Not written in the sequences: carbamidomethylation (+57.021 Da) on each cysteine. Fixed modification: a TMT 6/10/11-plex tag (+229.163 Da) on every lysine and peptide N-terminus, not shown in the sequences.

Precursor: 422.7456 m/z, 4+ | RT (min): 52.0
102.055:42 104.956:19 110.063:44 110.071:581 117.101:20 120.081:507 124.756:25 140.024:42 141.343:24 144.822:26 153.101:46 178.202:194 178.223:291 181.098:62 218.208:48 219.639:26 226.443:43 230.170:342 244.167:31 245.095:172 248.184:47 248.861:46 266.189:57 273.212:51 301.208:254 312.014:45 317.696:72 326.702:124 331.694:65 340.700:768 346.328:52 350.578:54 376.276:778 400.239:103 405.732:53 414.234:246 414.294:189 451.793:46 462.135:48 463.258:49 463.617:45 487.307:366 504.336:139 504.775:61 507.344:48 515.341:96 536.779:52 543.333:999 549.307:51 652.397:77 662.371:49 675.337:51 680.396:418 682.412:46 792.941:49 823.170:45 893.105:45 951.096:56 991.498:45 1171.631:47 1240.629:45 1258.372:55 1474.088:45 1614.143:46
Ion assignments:
m/z 543.333: b3
m/z 376.276: y1
m/z 340.700: b4++
m/z 110.071: Imm-H
m/z 120.081: Imm-F
m/z 680.396: b4
m/z 487.307: y2-NH3
m/z 230.170: whole tag
m/z 301.208: b1
m/z 414.234: b5++
m/z 414.294: b2
m/z 245.095: int PM(+15.99)
m/z 504.336: y2
m/z 515.341: a3
m/z 652.397: a4
m/z 331.694: b4-H2O++
m/z 273.212: a1
m/z 463.258: y9+++
m/z 102.055: Imm-E
Shortlist: {"ALEHFPM(+15.99)LQK": "near certain, 99%"}
PTMs: oxidation on M7 | Chemical formula: C72[13C]8H128N16[15N]2O19S | Bond coverage: 7 of 9 | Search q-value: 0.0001 | Observed mass: 1686.953 Da | Order not shown by the fragments: P6-L8

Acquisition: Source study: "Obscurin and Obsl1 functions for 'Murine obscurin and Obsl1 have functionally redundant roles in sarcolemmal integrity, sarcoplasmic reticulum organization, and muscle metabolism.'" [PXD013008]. Sample source (organism): Mus musculus. Conditions of this sample: run type: fraction series; material: tibialis anterior muscle. Enzyme used for proteolysis: trypsin. These are HCD spectra acquired on LTQ Orbitrap Elite.